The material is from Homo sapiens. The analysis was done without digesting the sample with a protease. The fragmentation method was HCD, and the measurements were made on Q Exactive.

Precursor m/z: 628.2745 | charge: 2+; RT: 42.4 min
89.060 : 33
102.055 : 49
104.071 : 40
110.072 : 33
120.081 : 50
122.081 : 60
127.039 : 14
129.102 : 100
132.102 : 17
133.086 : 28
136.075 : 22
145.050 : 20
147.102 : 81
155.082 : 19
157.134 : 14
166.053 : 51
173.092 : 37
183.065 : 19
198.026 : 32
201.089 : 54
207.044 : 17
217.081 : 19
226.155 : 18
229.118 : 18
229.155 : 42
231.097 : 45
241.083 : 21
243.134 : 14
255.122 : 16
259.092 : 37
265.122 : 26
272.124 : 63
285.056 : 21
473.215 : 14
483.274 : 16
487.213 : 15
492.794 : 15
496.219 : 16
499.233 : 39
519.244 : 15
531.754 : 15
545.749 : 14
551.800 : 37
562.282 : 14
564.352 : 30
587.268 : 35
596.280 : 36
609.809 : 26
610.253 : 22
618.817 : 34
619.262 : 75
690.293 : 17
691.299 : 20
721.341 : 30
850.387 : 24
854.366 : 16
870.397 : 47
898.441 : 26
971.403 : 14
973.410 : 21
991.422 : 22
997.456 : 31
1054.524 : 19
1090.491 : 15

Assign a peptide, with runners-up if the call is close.
EEFEYRHVM[Oxidation] (secure, 98%)

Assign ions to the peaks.
ion	m/z
prec-H2O(2+)	619.262
y(1)	166.053
imm(F)	120.081
a(1)	102.055
a(2)	231.097
y(7)(2+)	499.233
b(2)	259.092
int. FEYR	596.280
imm(H)	110.072
y(7)	997.456
y(5)	721.341
y(2)	265.122
y(6)	850.387
b(7)	991.422
imm(Y)	136.075
b(2)-H2O	241.083
b(7)-H2O	973.410
b(7)(2+)	496.219
b(6)	854.366
b(8)	1090.491
b(7)-H2O(2+)	487.213
b(8)(2+)	545.749